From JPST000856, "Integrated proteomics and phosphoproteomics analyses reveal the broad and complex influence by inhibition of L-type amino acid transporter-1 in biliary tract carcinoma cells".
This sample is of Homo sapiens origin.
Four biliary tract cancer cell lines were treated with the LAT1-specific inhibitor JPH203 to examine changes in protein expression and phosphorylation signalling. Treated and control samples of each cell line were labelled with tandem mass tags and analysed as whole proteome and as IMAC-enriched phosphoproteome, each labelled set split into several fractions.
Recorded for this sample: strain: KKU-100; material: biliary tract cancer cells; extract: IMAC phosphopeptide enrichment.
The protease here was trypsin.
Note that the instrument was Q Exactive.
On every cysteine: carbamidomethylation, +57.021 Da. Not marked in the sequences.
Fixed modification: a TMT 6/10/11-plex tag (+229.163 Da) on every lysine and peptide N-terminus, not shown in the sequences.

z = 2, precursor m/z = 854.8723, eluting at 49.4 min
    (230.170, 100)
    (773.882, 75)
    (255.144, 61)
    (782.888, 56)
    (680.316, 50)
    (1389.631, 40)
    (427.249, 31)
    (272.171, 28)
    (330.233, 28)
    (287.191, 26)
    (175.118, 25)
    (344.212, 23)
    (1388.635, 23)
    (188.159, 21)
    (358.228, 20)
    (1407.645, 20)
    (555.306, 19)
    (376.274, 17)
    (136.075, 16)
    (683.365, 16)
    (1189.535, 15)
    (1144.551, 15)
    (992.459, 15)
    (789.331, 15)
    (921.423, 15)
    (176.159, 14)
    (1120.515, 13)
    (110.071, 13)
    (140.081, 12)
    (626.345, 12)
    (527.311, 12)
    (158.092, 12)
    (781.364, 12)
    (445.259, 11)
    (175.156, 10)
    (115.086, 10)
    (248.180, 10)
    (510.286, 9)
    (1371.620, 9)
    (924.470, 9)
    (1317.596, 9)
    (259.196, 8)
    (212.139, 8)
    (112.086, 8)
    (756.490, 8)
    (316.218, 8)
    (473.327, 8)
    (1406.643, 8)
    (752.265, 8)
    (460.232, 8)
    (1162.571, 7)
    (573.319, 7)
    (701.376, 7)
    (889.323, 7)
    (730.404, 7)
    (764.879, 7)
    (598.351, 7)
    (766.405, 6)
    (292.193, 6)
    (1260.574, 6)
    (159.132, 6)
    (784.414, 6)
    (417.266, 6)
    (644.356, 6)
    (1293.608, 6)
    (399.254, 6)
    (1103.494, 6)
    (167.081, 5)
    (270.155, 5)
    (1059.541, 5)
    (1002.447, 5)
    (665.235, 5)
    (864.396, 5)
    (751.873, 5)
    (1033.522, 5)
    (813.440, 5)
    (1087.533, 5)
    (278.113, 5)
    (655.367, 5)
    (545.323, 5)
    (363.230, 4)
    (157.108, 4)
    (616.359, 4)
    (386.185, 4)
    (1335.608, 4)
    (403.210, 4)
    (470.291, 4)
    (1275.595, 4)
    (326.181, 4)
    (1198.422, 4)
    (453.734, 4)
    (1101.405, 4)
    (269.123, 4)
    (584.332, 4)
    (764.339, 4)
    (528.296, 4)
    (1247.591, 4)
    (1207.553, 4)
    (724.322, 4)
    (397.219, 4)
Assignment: GAS[+79.9663]QAGM[+15.9949]TGYGMPR (prob. 0.80); GASQAGM[+15.9949]T[+79.9663]GYGMPR (prob. 0.20)
Positional isomers that this scan does not fully resolve.
Neutral mass: 1707.730 Da
Fragment assignments for the first candidate:
230.170  cleaved tag
255.144  y2-NH3
680.316  y6
427.249  b3-H3PO4
272.171  y2
330.233  a2
287.191  b1
175.118  y1
358.228  b2
555.306  b4-H3PO4
136.075  imm. Y
683.365  b6-H3PO4
992.459  y10-CH4SO
921.423  y9-CH4SO
1120.515  y11-CH4SO
626.345  b5-H3PO4
158.092  y1-NH3
781.364  y7
259.196  a1
112.086  imm. R-NH3
460.232  y4
864.396  y8-CH4SO
278.113  int GYG
157.108  y1-H2O
386.185  y3-NH3
403.210  y3
764.339  y7-NH3
724.322  b5